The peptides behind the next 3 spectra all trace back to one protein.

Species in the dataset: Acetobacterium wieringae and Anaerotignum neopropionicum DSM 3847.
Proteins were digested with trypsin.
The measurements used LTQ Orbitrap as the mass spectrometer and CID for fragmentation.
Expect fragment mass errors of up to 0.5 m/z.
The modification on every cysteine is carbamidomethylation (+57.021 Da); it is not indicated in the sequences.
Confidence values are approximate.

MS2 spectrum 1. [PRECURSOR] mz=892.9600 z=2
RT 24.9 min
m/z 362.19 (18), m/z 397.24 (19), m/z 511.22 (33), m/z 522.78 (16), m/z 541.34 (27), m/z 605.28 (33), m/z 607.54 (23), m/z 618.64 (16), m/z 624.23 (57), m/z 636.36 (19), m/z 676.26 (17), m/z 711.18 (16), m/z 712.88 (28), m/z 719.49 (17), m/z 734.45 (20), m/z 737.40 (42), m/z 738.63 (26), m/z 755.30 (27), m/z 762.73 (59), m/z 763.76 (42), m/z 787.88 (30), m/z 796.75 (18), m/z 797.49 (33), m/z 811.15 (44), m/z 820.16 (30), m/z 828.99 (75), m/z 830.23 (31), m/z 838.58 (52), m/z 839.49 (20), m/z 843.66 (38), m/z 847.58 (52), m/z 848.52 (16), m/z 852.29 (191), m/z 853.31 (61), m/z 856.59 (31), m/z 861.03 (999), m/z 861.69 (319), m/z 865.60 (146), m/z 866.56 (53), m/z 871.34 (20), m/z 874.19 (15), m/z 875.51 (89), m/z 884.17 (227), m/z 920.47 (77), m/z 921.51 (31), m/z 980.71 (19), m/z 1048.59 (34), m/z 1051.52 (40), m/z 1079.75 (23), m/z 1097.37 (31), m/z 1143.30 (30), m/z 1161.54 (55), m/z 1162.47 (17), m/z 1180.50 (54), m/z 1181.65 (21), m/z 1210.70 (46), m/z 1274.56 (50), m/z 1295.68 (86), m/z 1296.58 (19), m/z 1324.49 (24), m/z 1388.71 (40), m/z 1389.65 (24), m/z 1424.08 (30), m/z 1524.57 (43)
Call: M(+15.99)ITKDEADKIINSYK
ID confidence: very high, 99%
Ion assignments:
y3+ 397.24
y4+ 511.22
b5+ 605.28
y5+ 624.23
b6+ 734.45
y6+ 737.40
y7-H2O+ 847.58
y7+ 865.60
y7+ iso1 866.56
parent-H2O++ 884.17
b8+ 920.47
b8+ iso1 921.51
b9+ 1048.59
y9+ 1051.52
b10+ 1161.54
y10+ 1180.50
y10+ iso1 1181.65
b11+ 1274.56
y11+ 1295.68
y11+ iso1 1296.58
b12+ 1388.71
b12+ iso1 1389.65

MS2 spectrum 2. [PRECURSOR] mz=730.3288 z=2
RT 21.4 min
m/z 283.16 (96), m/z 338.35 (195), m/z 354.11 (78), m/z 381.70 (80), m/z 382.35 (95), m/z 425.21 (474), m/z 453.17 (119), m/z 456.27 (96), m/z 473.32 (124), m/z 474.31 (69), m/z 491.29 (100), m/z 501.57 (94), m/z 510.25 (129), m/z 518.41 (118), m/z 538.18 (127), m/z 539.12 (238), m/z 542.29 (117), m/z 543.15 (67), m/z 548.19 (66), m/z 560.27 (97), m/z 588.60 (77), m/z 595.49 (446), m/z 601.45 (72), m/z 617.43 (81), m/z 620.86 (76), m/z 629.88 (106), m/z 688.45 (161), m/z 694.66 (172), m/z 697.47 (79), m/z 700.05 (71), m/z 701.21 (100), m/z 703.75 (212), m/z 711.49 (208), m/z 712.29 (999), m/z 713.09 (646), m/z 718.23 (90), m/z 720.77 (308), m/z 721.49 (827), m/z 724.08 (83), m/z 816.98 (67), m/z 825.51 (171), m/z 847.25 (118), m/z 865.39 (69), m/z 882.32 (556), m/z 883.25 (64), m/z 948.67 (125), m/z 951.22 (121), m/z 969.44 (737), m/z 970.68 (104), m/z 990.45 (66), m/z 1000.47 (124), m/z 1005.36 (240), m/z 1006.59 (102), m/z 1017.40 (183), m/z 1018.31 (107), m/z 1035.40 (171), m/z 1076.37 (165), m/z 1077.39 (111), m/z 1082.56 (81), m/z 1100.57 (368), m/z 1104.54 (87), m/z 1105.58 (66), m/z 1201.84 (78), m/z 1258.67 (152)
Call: SNGTMSGTEGLSYR
ID confidence: very high, 99%
Ion assignments:
y2+ 338.35
y3+ 425.21
b5-H2O+ 473.32
b5+ 491.29
y4+ 538.18
b6-H2O+ 560.27
y5+ 595.49
y11++ 601.45
y12-H2O++ 620.86
y12++ 629.88
b8-H2O+ 718.23
parent-H2O++ 721.49
y7+ 825.51
b9-H2O+ 847.25
y8+ 882.32
y8+ iso1 883.25
y9+ 969.44
b11-H2O+ 1017.40
b11-H2O+ iso1 1018.31
b11+ 1035.40
y10-H2O+ 1082.56
y10+ 1100.57
b12-H2O+ 1104.54
y12+ 1258.67

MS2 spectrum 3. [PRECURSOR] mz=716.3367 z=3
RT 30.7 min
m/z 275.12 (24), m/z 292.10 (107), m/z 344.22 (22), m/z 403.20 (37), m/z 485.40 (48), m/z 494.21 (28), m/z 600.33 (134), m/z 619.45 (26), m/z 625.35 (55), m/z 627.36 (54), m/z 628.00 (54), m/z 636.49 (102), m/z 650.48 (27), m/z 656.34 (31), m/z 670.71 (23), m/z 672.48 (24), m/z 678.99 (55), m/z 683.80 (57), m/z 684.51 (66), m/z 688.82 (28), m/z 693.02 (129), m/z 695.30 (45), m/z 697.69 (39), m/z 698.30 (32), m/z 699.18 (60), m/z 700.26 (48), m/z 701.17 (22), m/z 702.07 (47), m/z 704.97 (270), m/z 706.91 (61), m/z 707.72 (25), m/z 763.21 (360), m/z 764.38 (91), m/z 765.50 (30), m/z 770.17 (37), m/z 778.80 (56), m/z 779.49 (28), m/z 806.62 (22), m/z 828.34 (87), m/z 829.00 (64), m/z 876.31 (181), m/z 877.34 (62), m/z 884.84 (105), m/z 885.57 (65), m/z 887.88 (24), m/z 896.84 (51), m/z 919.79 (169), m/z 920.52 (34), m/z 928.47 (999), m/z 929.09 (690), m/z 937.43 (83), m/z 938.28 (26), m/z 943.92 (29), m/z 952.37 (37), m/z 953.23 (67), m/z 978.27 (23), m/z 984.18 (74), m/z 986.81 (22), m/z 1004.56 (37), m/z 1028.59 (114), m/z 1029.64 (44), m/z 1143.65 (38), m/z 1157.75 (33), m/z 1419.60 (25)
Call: YQSIVHPNGFQIYDM(+15.99)YR
ID confidence: very high, 99%
Ion assignments:
b2-NH3+ 275.12
b2+ 292.10
y4+ 600.33
b11++ 636.49
b12++ 693.02
y5+ 763.21
y5+ iso1 764.38
y12++ 778.80
y13++ 828.34
y6+ 876.31
y6+ iso1 877.34
y14++ 884.84
y15-H2O++ or y15-NH3++ 919.79
y15++ 928.47
b16++ 986.81
y7+ 1004.56
b10+ 1143.65
y11+ 1419.60

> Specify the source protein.
Clostridial hydrophobic W (FXB42_06730, A0A5D0WQQ7, Acetobacterium wieringae).

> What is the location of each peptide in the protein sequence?
SNGTMSGTEGLSYR (48-61), YQSIVHPNGFQIYDMYR (205-221), MITKDEADKIINSYK (297-311).

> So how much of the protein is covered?
The sequence coverage is 46 of 321 residues, equal to 14%.